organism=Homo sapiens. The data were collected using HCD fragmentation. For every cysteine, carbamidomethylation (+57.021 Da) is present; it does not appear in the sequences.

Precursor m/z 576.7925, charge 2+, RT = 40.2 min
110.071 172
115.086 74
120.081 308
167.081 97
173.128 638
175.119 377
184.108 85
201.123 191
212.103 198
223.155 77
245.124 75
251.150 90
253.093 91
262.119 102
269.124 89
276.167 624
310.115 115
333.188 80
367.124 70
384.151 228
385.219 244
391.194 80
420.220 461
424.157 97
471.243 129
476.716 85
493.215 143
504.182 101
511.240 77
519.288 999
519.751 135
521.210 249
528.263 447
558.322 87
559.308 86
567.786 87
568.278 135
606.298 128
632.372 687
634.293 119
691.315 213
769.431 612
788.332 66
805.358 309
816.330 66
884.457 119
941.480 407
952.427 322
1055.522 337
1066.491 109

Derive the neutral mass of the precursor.
1151.570 Da, calculated as (m/z − 1.00728) × 2.

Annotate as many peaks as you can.
175.12 (y1 +R), 333.19 (y3 +AS), 420.22 (y4 +S), 519.29 (y5 +V), 632.37 (y6 +I), 769.43 (y7 +H), 385.22 (y7++), 884.46 (y8 +D), 941.48 (y9 +G), 471.24 (y9++), 1055.52 (y10 +N), 528.26 (y10++), 212.10 (b2 +PN), 269.12 (b3 +G), 384.15 (b4 +D), 521.21 (b5 +H), 634.29 (b6 +I), 245.12 (y2-NH3), 519.75 (y10-NH3++), 367.12 (b4-NH3), 504.18 (b5-NH3), 184.11 (a2), 493.22 (a5), 606.30 (a6), 567.79 (precursor-H2O++), 568.28 (precursor-NH3++), 223.16 (int. HI-CO), 251.15 (int. HI), 253.09 (int. DH), 310.12 (int. GDH), 424.16 (int. NGDH), 110.07 (imm H)

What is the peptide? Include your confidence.
  PNGDHIVSASR (99%)